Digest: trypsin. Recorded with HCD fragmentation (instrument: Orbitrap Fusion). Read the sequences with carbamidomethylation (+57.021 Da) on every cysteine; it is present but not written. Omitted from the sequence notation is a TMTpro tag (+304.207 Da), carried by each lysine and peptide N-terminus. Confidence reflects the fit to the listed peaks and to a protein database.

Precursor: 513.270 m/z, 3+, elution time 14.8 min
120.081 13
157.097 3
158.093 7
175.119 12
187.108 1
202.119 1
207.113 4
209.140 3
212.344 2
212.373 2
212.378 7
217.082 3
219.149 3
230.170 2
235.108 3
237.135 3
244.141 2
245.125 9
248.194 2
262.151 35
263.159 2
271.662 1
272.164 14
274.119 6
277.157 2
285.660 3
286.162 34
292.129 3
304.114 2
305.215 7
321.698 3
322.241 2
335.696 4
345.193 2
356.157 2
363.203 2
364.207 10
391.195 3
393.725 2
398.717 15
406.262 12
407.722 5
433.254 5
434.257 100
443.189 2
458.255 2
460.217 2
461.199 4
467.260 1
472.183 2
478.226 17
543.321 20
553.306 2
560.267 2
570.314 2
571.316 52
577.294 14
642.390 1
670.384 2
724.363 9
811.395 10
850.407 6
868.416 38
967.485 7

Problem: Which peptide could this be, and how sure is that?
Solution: EHVGSFVSESR, 99%

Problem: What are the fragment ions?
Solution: {"175.119": "y1+", "262.151": "y2+", "391.195": "y3+", "478.226": "y4+", "577.294": "y5+", "724.363": "y6+", "811.395": "y7+", "868.416": "y8+", "967.485": "y9+", "434.257": "b1+", "571.316": "b2+", "286.162": "b2++", "670.384": "b3+", "335.696": "b3++", "364.207": "b4++", "407.722": "b5++", "158.093": "y1-NH3+", "244.141": "y2-H2O+", "245.125": "y2-NH3+", "460.217": "y4-H2O+", "461.199": "y4-NH3+", "560.267": "y5-NH3+", "850.407": "y8-H2O+", "553.306": "b2-H2O+", "277.157": "b2-H2O++", "398.717": "b5-H2O++", "406.262": "a1+", "543.321": "a2+", "642.390": "a3+", "157.097": "int. VG", "187.108": "int. VS", "207.113": "int. SF-CO", "209.140": "int. HV-CO", "217.082": "int. SE", "235.108": "int. SF", "237.135": "int. HV", "274.119": "int. GSF-H2O", "292.129": "int. GSF", "304.114": "int. SES", "120.081": "imm F", "305.215": "whole tag"}